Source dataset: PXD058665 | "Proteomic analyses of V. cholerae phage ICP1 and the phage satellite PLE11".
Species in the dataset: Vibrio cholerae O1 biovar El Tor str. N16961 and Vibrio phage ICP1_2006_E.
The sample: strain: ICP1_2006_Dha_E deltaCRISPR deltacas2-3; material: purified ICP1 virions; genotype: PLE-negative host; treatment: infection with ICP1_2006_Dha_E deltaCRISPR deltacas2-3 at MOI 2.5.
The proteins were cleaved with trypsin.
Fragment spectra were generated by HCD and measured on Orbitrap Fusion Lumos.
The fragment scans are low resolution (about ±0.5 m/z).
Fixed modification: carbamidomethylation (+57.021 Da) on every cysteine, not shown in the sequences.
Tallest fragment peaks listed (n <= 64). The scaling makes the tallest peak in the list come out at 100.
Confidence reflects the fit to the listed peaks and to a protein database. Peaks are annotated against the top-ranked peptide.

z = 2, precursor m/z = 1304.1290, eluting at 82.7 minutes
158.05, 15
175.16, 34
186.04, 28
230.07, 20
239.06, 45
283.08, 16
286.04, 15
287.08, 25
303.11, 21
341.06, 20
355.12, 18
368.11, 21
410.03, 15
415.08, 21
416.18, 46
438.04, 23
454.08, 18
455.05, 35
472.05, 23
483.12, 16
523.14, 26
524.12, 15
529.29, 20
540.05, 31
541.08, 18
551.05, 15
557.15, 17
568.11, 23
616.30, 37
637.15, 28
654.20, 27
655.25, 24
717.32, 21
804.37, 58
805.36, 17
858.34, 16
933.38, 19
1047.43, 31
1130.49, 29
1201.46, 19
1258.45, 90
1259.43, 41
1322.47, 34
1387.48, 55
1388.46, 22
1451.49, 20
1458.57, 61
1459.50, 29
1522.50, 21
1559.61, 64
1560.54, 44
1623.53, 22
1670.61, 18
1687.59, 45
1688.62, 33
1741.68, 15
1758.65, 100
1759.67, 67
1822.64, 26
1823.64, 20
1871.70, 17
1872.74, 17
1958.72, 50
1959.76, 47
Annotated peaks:
175.16 y1 +R
303.11 y2 +Q
416.18 y3 +L
529.29 y4 +I
616.30 y5 +S
717.32 y6 +T
804.37 y7 +S
933.38 y8 +E
1047.43 y9 +N
1322.47 y12 +GAM[+15.9949]
1451.49 y13 +E
1522.50 y14 +A
1822.64 y17 +AQT
186.04 b2 +NA
415.08 b4 +ND
472.05 b5 +G
286.04 y2-NH3
283.08 b3-NH3
454.08 b5-H2O
455.05 b5-NH3
568.11 b6-NH3
654.20 b7-H2O
557.15 a6
158.05 a2 or y1-NH3
805.36 y7 iso1
1823.64 y17 iso1
ID: NANDGISIAQTAEGAM[+15.9949]NESTSILQR (confidence 0.99)
Molecular formula: C104H175N33O43S | Calculated monoisotopic mass: 2606.2242 Da | Error: +7.4 ppm | Backbone bonds with an ion: 16 of 24 | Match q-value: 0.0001 | Protein match: Flagellin A (flaA, P0C6C3) | Position in protein: 67-91 | Precursor neutral mass: 2606.243 Da | Stretches of unproven order: N1-A2, N3-D4, I6-I8, A9-T11, G14-M16